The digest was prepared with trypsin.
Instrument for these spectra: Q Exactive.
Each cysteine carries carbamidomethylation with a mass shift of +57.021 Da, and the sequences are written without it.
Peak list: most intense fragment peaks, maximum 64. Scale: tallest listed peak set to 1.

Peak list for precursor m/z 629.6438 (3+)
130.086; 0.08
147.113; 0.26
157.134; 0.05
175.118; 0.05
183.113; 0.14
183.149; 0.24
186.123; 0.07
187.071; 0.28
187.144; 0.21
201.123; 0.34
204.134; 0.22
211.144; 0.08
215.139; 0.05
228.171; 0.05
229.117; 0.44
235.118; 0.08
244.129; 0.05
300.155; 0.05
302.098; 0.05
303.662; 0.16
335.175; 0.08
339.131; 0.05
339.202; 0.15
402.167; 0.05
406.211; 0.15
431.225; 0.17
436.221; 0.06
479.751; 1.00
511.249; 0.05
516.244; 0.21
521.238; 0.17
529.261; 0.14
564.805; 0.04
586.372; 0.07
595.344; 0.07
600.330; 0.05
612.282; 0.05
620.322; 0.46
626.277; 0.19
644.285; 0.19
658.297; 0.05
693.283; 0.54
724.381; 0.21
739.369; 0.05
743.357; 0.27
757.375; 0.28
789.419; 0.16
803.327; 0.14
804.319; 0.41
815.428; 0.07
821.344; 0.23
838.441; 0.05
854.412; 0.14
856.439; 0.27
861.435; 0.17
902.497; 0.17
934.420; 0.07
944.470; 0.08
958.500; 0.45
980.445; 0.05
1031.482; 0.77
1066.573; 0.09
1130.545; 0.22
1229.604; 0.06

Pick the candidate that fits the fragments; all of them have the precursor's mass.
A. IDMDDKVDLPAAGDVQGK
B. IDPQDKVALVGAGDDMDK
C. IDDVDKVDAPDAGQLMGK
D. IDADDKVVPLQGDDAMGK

D
Tally of matched b and y ions: 3 for A, 2 for B, 4 for C and 18 for D.

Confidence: 99%
Assigned peaks: {"y1-NH3": 130.086, "y1": 147.113, "internal-PL-CO": 183.149, "y2-H2O": 186.123, "internal-DA": 187.071, "a2": 201.123, "y2": 204.134, "internal-PL": 211.144, "internal-KV": 228.171, "b2": 229.117, "internal-DK": 244.129, "b3": 300.155, "internal-DAD": 302.098, "y3": 335.175, "internal-PLQ": 339.202, "y8-H2O++": 402.167, "y4": 406.211, "internal-PLQGD": 511.249, "y10++": 516.244, "y5": 521.238, "internal-PLQGDD": 626.277, "b6": 658.297, "y7": 693.283, "b7-H2O": 739.369, "b7": 757.375, "y8-H2O": 803.327, "y8-NH3": 804.319, "y8": 821.344, "b8": 856.439, "y9": 934.420, "y10": 1031.482, "b10": 1066.573, "y11": 1130.545, "y12": 1229.604}